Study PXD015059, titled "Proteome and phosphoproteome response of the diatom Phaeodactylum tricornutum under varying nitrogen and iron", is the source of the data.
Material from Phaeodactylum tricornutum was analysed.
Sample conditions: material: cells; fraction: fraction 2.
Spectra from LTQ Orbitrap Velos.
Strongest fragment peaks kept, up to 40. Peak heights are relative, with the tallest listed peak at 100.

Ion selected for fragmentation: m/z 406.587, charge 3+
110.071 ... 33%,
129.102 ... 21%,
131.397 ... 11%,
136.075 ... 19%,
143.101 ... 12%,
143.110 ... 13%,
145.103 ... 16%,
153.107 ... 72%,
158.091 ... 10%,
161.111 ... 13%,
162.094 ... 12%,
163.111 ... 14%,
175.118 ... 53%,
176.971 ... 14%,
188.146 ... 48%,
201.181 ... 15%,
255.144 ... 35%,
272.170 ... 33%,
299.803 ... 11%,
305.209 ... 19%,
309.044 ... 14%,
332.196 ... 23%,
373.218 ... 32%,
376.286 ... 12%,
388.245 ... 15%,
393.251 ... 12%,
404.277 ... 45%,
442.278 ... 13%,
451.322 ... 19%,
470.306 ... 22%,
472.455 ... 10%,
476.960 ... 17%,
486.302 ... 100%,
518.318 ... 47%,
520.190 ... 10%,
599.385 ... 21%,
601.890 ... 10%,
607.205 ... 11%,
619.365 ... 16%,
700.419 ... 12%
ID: [iTRAQ8plex]-VNTLITPR (confidence 99%)
Chemical formula: C47[13C]7H96N15[15N]O15; Theoretical neutral mass: 1216.7446 Da; Share of listed intensity explained: 47%; Order not fixed by the main ion series: none
Assigned peaks:
| m/z | ion |
|---|---|
| 486.302 | y4+ |
| 175.118 | y1+ |
| 518.318 | b2+ |
| 404.277 | b1+ |
| 255.144 | y2-NH3+ |
| 272.170 | y2+ |
| 373.218 | y3+ |
| 599.385 | y5+ |
| 305.209 | tag ion |
| 619.365 | b3+ |
| 376.286 | a1+ |
| 700.419 | y6+ |
| 158.091 | y1-NH3+ |